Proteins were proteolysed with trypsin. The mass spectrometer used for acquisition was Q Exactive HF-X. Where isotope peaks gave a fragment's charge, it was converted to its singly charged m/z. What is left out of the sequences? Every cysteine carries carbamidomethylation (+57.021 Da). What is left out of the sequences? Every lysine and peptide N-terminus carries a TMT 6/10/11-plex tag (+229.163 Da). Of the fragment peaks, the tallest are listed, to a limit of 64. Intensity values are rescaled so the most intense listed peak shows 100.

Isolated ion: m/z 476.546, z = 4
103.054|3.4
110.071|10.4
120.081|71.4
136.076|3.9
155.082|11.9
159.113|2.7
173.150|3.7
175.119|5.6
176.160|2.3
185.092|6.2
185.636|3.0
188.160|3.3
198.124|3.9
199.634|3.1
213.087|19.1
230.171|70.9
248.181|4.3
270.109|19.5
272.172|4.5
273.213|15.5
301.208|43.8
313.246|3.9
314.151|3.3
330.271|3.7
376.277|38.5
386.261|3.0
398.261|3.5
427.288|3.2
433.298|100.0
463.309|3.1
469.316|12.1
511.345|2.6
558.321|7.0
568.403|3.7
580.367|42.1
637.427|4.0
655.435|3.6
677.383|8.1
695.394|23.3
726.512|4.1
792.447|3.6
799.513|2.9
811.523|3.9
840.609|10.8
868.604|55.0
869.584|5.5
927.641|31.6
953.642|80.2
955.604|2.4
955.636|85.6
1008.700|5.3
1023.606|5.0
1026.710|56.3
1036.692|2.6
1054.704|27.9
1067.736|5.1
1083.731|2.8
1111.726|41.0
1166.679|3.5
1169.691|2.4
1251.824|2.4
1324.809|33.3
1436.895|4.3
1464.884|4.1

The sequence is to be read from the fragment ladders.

The precursor sits at m/z 476.546 with charge 4+, so the neutral mass is 1902.155 Da.

In the y series, reading runs from the C-terminus and begins at water plus a proton (19.018):
y1 376.277: +357.259 = K(+229.16)
y2 433.298: +57.021 = G
y3 580.367: +147.069 = F
y4 695.394: +115.027 = D
y5 792.447: +97.053 = P
End of the y ladder to MH+: 1110.72 = an unread stretch

b ions: N-terminus first, starting mass one proton (1.007):
b1 301.208: +300.201 = A with the terminal +229.16
b2 398.261: +97.053 = P
b3 511.345: +113.084 = L/I
b4 868.604: +357.259 = K(+229.16)
b5 955.636: +87.032 = S
b6 1054.704: +99.068 = V
b7 1111.726: +57.022 = G

Sequence matched: APLKSVGPDFGK (theoretical mass 1902.155 Da). Telling L from I takes more than these masses.

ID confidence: 99%
Assigned peaks: 376.277 y(1), 433.298 y(2), 580.367 y(3), 695.394 y(4), 792.447 y(5), 301.208 b(1), 398.261 b(2), 511.345 b(3), 868.604 b(4), 955.636 b(5), 1054.704 b(6), 1111.726 b(7), 677.383 y(4)-H2O, 469.316 b(5)-H2O++, 1036.692 b(6)-H2O, 273.213 a(1), 840.609 a(4), 927.641 a(5), 1026.710 a(6), 1083.731 a(7), 155.082 internal GP, 185.092 internal PD-CO, 213.087 internal PD, 270.109 internal GPD, 568.403 internal PLK, 655.435 internal PLKS, 811.523 internal PLKSVG, 120.081 imm. F, 230.171 cleaved tag